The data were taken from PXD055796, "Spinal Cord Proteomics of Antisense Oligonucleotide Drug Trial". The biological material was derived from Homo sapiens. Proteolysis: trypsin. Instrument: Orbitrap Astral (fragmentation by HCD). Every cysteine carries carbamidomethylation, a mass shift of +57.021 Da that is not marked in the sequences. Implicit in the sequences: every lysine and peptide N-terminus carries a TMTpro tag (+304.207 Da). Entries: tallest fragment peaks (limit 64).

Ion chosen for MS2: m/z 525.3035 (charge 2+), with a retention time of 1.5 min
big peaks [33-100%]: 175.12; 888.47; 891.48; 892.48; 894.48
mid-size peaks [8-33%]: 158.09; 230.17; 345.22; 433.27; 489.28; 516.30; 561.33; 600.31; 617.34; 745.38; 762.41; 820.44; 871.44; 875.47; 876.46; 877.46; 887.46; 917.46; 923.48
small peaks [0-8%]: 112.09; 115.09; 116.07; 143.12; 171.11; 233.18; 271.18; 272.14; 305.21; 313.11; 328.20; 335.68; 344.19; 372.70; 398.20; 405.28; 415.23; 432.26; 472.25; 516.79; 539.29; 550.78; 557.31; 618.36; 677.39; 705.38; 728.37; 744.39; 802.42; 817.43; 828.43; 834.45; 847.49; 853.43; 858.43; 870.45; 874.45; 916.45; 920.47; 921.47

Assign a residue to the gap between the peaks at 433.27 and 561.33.
Measured gap 128.06 versus residue mass 128.06: a match to glutamine (Q).

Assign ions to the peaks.
112.09 (Imm-R-17) | 158.09 (y1-17) | 175.12 (y1) | 271.18 (y2-17) | 305.21 (whole tag) | 328.20 (y3-17) | 345.22 (y3) | 405.28 (a1) | 415.23 (y4-17) | 432.26 (y4) | 433.27 (b1) | 472.25 (y5-17) | 489.28 (y5) | 516.30 (precursor-18^2+) | 516.79 (precursor-17^2+) | 561.33 (b2) | 600.31 (y6-17) | 617.34 (y6) | 618.36 (b3) | 677.39 (a4) | 705.38 (b4) | 744.39 (b5-18) | 745.38 (b5-17) | 762.41 (b5)

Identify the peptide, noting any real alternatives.
* QQGSGLR 0.99

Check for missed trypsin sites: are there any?
Missed sites: 0.

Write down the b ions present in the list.
b1, b2, b3, b4 and b5.

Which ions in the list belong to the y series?
y1, y3, y4, y5 and y6.

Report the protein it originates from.
Protein phosphatase 1F (PPM1F, P49593), residues 382 to 388.